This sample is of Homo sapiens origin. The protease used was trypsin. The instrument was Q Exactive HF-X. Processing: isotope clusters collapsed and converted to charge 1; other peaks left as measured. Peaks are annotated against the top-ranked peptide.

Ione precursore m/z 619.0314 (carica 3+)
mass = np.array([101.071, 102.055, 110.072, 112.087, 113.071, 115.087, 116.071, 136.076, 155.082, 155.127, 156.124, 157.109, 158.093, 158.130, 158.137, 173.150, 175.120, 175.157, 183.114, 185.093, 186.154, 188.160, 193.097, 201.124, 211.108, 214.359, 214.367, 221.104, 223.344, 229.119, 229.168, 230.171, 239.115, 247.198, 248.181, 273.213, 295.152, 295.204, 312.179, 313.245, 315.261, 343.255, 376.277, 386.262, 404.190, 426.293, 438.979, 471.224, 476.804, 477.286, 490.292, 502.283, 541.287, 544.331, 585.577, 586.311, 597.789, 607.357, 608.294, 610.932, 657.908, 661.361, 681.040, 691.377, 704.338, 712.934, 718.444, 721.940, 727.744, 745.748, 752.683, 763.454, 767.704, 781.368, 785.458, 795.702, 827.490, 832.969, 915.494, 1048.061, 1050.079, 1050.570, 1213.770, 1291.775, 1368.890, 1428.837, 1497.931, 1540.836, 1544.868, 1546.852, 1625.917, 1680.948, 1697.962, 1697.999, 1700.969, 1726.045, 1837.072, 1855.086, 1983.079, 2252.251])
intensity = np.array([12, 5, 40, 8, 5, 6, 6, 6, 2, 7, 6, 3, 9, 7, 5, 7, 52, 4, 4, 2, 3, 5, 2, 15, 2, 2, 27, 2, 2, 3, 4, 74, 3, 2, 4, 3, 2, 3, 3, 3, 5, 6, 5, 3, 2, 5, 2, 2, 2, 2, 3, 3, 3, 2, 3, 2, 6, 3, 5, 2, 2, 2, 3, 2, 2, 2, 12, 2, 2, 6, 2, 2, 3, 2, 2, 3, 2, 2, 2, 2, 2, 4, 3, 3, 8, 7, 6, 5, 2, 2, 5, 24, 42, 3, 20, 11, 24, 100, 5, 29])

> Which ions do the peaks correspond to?
Q immonium = 101.071, a1 = 102.055, H immonium = 110.072, R-17 immonium = 112.087, y1-18 = 157.109, y1-17 = 158.093, y1 = 175.120, a2 = 201.124, b2-18 = 211.108, b2 = 229.119, cleaved tag = 230.171, y2-17 = 295.152, y2 = 312.179, y4 = 541.287, b7(2+) = 657.908, b8-18(2+) = 712.934, b8(2+) = 721.940, b9-18(2+) = 763.454, y7 = 1368.890, y8 = 1497.931, y10 = 1726.045, p = 1855.086

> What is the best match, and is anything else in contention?
1. EVEEK[+229.1629]IK[+229.1629]QTHR: 0.99